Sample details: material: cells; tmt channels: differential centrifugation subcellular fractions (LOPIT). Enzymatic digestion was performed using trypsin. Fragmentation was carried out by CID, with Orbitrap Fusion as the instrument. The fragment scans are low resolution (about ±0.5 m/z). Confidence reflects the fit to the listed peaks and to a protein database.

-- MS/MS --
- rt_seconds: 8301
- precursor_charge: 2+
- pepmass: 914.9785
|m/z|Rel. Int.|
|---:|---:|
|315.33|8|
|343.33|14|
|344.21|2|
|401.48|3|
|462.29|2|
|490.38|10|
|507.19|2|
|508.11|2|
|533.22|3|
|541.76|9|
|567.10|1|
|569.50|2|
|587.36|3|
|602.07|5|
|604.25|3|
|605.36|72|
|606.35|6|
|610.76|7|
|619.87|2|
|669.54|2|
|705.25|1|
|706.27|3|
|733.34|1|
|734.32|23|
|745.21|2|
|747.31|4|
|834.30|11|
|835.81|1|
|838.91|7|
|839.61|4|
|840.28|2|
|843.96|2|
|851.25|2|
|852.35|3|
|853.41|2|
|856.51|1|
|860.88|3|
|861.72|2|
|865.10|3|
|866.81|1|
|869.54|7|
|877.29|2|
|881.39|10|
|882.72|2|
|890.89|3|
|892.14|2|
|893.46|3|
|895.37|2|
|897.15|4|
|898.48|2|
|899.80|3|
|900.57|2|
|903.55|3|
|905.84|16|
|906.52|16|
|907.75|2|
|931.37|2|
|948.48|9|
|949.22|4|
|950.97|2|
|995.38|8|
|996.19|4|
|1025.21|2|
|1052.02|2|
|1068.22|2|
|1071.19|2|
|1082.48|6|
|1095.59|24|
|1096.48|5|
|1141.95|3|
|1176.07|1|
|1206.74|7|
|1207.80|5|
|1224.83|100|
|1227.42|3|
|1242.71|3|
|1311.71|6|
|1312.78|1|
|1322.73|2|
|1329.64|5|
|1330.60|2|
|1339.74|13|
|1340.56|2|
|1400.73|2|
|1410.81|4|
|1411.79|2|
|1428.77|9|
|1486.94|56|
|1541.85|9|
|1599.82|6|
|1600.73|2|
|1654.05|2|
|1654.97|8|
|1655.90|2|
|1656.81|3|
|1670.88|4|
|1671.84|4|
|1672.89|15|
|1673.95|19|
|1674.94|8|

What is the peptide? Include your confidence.
[TMT6plex]-IFDEFNSC[Carbamidomethyl]SVLLR
Assignment confidence: firm
Other candidates: none close

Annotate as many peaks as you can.
401.48 → y3
834.30 → y7
948.48 → y8
1095.59 → y9
1224.83 → y10
1339.74 → y11
1486.94 → y12
343.33 → b1
490.38 → b2
605.36 → b3
734.32 → b4
881.39 → b5
995.38 → b6
1082.48 → b7
1242.71 → b8
1329.64 → b9
1428.77 → b10
1541.85 → b11
1654.97 → b12
1206.74 → y10-H2O
1311.71 → b9-H2O
1410.81 → b10-H2O
315.33 → a1
462.29 → a2
905.84 → prec-H2O(2+)
606.35 → b3+i
996.19 → b6+i
1096.48 → y9+i
1207.80 → y10-H2O+i
1312.78 → b9-H2O+i
1330.60 → b9+i
1340.56 → y11+i
1655.90 → b12+i

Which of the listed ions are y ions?
y3, y7, y8, y9, y10, y11 and y12.

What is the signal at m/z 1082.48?
The ion b7 gives the peak at m/z 1082.48; it corresponds to the first 7 residues (IFDEFNS), charge 1+.